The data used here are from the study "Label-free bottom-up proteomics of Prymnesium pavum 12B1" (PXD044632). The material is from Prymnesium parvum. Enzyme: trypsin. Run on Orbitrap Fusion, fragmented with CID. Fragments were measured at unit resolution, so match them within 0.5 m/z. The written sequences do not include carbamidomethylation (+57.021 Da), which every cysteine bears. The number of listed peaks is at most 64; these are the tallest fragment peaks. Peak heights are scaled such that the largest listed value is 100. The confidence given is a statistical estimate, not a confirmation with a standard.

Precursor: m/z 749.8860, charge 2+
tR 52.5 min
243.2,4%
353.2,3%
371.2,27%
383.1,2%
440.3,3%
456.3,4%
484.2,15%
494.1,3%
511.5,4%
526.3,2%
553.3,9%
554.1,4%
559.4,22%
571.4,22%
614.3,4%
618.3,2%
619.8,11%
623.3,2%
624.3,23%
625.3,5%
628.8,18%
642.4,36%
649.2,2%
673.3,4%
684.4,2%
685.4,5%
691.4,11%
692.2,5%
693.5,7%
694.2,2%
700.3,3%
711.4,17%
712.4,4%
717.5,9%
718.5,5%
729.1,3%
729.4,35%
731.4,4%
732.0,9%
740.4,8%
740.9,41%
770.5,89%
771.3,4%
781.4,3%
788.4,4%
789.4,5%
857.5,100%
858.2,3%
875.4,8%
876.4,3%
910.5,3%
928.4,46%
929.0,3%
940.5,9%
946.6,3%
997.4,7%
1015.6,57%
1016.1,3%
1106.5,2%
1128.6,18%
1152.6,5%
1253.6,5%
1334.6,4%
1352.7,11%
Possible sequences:
1. LEQLSASPNPDTVK (0.99)
Mods: none
Chemical formula: C64H107N17O24
Intensity explained: 82%
Protein: Uncharacterized protein (AB1Y20_001520, A0AB34KDY1)
Protein's organism: Prymnesium parvum
Precursor neutral mass: 1497.757 Da
Order taken from the database: P10-D11
Peak identities: b(2) 243.2 | b(3)-18 353.2 | b(3) 371.2 | a(4) 456.3 | b(4) 484.2 | b(5)-18 553.3 | y(5) 559.4 | b(5) 571.4 | y(12)-18^2+ 619.8 | b(6)-18 624.3 | y(12)^2+ 628.8 | b(6) 642.4 | y(6) 673.3 | y(13)^2+ 693.5 | b(7)-18 711.4 | b(7) 729.4 | precursor-18^2+ 740.9 | y(7) 770.5 | y(7) isotope 771.3 | y(8) 857.5 | y(9)-18 910.5 | y(9) 928.4 | b(9) 940.5 | y(10)-18 997.4 | y(10) 1015.6 | y(11) 1128.6 | b(11) 1152.6 | b(12) 1253.6 | b(13) 1352.7